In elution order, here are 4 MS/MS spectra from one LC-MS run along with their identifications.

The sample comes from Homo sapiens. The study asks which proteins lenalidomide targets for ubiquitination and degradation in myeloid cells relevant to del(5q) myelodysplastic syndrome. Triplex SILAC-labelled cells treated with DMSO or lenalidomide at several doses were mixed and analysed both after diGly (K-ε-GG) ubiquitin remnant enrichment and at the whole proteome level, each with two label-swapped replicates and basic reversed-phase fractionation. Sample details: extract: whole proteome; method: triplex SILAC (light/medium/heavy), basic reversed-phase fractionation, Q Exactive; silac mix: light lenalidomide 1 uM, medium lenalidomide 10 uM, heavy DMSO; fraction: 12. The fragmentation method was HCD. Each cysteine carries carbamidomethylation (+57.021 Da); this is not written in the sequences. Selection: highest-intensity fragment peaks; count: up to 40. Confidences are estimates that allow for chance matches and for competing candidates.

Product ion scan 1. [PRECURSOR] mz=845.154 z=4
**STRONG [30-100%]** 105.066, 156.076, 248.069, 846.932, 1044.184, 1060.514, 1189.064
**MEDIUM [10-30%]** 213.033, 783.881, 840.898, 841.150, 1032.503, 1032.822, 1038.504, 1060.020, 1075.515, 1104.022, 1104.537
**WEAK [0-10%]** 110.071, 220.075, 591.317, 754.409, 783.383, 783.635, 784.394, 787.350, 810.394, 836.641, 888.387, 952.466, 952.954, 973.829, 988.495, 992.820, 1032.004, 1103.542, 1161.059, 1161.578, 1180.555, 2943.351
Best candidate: SCPDKAQTIGNSGSANGIHQQDKAQKQEDKH - fairly high
Calculated mass: 3376.5814 Da
Interpreted peaks: 110.071 Imm-H; 156.076 y1; 220.075 a2; 248.069 b2; 783.383 y29⁴⁺; 783.635 y29⁴⁺+i; 783.881 y29⁴⁺+2i; 784.394 y6; 787.350 b7; 810.394 y13²⁺; 840.898 precursor-NH3⁴⁺; 841.150 precursor-NH3⁴⁺+i; 888.387 b8; 952.466 y16²⁺; 1044.184 y29³⁺; 1060.020 y19²⁺; 1060.514 y19²⁺+i; 1103.542 y20²⁺; 1180.555 y22-NH3²⁺; 1189.064 y22²⁺

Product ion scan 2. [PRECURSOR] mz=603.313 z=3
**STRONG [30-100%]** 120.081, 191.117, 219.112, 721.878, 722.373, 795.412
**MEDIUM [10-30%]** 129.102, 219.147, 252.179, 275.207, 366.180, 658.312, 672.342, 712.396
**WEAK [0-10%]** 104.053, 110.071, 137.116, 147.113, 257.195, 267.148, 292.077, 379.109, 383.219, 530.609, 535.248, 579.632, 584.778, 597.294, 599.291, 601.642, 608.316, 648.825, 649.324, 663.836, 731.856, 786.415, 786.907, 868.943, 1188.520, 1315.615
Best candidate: AFFVQTCREEHKKK - high
Calculated mass: 1806.9199 Da
Interpreted peaks: 110.071 Imm-H; 120.081 Imm-F; 129.102 y1-H2O; 147.113 y1; 191.117 a2; 219.112 b2; 257.195 y2-H2O; 275.207 y2; 366.180 b3; 530.609 y12³⁺; 579.632 y13³⁺; 608.316 y9²⁺; 663.836 y10-NH3²⁺; 672.342 y10²⁺; 721.878 y11²⁺; 722.373 y11²⁺+i; 795.412 y12²⁺; 868.943 y13²⁺

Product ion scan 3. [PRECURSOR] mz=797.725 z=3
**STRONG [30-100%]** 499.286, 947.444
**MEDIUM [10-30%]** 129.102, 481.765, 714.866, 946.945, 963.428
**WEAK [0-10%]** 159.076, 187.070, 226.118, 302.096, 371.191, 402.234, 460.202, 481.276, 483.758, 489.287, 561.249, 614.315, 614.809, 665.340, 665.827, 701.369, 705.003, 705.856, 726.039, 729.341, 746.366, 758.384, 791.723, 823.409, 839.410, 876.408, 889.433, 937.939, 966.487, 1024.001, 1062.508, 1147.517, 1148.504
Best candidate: TDKDTGKPKGEATVSFDDPPSAK - high
Calculated mass: 2390.1601 Da
Interpreted peaks: 129.102 y1-H2O; 159.076 int TG; 187.070 int GE; 402.234 y4; 460.202 b4; 481.276 y5-H2O; 499.286 y5; 561.249 b5; 614.315 y6; 614.809 b12²⁺; 665.340 b13²⁺; 705.856 b14-H2O²⁺; 714.866 b14²⁺; 729.341 y7; 746.366 b7; 758.384 b15²⁺; 791.723 precursor-H2O³⁺; 823.409 y16²⁺; 876.408 y8; 889.433 b17²⁺; 937.939 b18-H2O²⁺; 946.945 b18²⁺; 947.444 b18²⁺+i; 966.487 y19²⁺; 1024.001 y20²⁺; 1062.508 y10

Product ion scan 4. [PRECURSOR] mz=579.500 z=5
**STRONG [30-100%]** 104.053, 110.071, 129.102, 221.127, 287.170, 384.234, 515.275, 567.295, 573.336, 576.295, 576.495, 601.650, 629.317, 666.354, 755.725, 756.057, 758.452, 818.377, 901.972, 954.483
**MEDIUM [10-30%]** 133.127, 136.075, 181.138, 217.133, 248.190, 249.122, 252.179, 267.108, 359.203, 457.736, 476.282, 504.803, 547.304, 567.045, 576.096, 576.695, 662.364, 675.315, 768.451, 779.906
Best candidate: RGVAMNPVEHPFGGGNHQHIGKPSTIR - fairly high
Calculated mass: 2892.4678 Da
Interpreted peaks: 104.053 Imm-M; 110.071 Imm-H; 267.108 int EH; 287.170 y5²⁺; 384.234 b4; 476.282 y4; 504.803 y9²⁺; 515.275 b5; 573.336 y5; 576.096 precursor-NH3⁵⁺; 576.295 precursor-NH3⁵⁺+i; 576.495 precursor-NH3⁵⁺+2i; 576.695 precursor-NH3⁵⁺+3i; 601.650 y17³⁺; 629.317 b6; 755.725 y21³⁺; 756.057 y21³⁺+i; 758.452 y7; 779.906 y15²⁺; 901.972 y17²⁺; 954.483 b9